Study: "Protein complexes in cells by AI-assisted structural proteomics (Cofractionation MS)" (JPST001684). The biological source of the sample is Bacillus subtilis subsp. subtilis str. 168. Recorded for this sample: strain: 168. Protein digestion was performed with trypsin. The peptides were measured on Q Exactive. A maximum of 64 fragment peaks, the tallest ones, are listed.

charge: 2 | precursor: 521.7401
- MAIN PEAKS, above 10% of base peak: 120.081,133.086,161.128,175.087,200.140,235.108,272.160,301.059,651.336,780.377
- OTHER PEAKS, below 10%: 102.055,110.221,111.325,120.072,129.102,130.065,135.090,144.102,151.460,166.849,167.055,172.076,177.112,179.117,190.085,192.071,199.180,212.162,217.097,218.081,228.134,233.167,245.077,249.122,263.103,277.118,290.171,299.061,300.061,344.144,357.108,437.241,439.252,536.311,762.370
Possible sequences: {"DFEDVFE(+14.02)K": "tentative, 60%", "DFEDVFEK(+14.02)": "doubtful, 30%"}
Protein: Glutamyl-tRNA(Gln) amidotransferase subunit A (gatA, O06491) | Protein's organism: Bacillus subtilis | Measured neutral mass: 1041.466 Da
Ions assigned, taking the likeliest candidate: 102.055 = imm. E, 120.081 = imm. F, 129.102 = y1-H2O, 235.108 = a2, 245.077 = ED internal, 249.122 = FE-CO internal, 263.103 = b2, 272.160 = y2-H2O, 277.118 = FE internal, 290.171 = y2, 344.144 = EDV internal, 437.241 = y3, 536.311 = y4, 651.336 = y5, 762.370 = y6-H2O, 780.377 = y6